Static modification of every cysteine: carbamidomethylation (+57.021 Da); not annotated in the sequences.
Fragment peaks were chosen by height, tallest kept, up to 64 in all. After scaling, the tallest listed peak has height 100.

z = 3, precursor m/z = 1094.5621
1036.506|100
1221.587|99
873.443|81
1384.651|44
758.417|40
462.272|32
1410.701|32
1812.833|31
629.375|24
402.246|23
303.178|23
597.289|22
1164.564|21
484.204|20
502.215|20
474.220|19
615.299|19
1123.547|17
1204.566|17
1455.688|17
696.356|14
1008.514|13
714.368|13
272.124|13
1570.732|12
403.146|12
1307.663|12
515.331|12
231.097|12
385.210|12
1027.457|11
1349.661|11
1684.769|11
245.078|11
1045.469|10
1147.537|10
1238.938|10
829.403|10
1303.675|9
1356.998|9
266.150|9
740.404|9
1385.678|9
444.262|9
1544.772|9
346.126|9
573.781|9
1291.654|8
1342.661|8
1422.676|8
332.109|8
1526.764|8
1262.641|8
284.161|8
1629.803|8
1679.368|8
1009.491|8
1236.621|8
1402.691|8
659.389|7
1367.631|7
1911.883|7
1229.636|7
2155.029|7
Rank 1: GYKIPVIENLGATLDQFDAIDFSDNEIRK
Match confidence: probable
Close rivals: none in contention
Modifications: none | Theoretical neutral mass: 3280.6616 Da | Precursor mass error: +0.9 ppm | Cleavages seen: 9 of 28 | From protein: U2 small nuclear ribonucleoprotein A' (SNRPA1, P09661) | Protein positions: 28-56 | Neutral mass: 3280.664 Da | Residues whose order the peaks leave open: G1-I4, P5-L10, G11-L14, D15-F17, F22-D24, N25-K29
Fragment assignments: 462.272 b4 | 1410.701 y25^2 | 1812.833 y15 | 1123.547 y9 | 1008.514 y8 | 1307.663 y11 | 444.262 b4-H2O | 1422.676 y12 | 1236.621 y10 | 659.389 y5 | 2155.029 y19

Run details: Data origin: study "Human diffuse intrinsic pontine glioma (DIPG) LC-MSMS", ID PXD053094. Material from Homo sapiens was analysed. Sample conditions: material: anti-Flag immunoprecipitate from whole-cell lysate; extract: Flag affinity pull-down, SDS-PAGE gel bands. Enzymatic digestion was performed using trypsin. Mass spectrometer: Q Exactive HF. Fragmentation method: HCD.